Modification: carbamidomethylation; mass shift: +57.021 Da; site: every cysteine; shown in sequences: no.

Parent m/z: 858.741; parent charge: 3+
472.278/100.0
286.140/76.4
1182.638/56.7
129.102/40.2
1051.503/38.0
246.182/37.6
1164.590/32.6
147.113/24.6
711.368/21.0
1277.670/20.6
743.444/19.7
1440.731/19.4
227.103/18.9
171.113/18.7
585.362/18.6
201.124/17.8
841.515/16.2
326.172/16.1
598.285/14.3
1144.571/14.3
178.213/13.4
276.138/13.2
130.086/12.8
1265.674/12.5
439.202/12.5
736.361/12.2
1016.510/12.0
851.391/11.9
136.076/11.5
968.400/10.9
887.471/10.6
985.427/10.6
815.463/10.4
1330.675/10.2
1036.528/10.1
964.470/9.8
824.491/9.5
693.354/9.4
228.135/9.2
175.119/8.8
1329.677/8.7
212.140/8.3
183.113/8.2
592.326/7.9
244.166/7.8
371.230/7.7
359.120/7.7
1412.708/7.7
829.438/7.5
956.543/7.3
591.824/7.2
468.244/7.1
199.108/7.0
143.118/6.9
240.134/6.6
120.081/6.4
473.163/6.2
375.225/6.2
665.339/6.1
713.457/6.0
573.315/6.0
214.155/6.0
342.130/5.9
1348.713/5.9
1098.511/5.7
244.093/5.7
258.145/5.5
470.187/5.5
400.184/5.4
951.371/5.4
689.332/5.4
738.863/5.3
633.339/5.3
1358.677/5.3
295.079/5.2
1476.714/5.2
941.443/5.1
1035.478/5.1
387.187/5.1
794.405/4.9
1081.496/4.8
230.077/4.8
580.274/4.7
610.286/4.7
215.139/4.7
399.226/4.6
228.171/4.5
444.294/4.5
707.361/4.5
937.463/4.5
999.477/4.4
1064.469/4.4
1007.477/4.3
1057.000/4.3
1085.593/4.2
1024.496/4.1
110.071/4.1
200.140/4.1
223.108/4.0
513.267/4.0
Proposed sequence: LGDLNNDENLM(ox)M(ox)PEDQKLPEVK (99%)
Elemental formula: C107H176N28O41S2
Calculated mass: 2573.1989 Da
Share of listed intensity explained: 60%
Peak labels: 129.102 y1-H2O; 130.086 y1-NH3; 143.118 a2; 147.113 y1; 171.113 b2; 199.108 internal-PE-CO; 200.140 internal-LN-CO; 227.103 internal-PE; 228.135 internal-LN; 228.171 y2-H2O; 230.077 internal-ND; 244.093 internal-EN; 246.182 y2; 258.145 a3; 286.140 b3; 295.079 internal-M(ox)M(ox); 326.172 internal-PEV; 342.130 internal-PED; 359.120 internal-NDE; 371.230 a4; 375.225 y3; 399.226 b4; 400.184 internal-GDLN; 470.187 internal-PEDQ; 472.278 y4; 473.163 internal-NNDE; 513.267 b5; 585.362 y5; 591.824 y10^2; 592.326 y10^2 13C; 598.285 internal-PEDQK; 610.286 b6-NH3; 633.339 y11-CH4SO^2; 665.339 y11^2; 711.368 internal-PEDQKL; 713.457 y6; 738.863 y12^2; 824.491 y7-NH3; 841.515 y7; 956.543 y8; 968.400 b9-NH3; 985.427 b9; 1085.593 y9; 1098.511 b10; 1182.638 y10; 1265.674 y11-CH4SO; 1329.677 y11; 1330.675 y11 13C; 1412.708 y12-CH4SO; 1476.714 y12

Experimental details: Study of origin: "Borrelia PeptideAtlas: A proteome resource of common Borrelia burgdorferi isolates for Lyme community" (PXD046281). The sample was taken from Borreliella burgdorferi.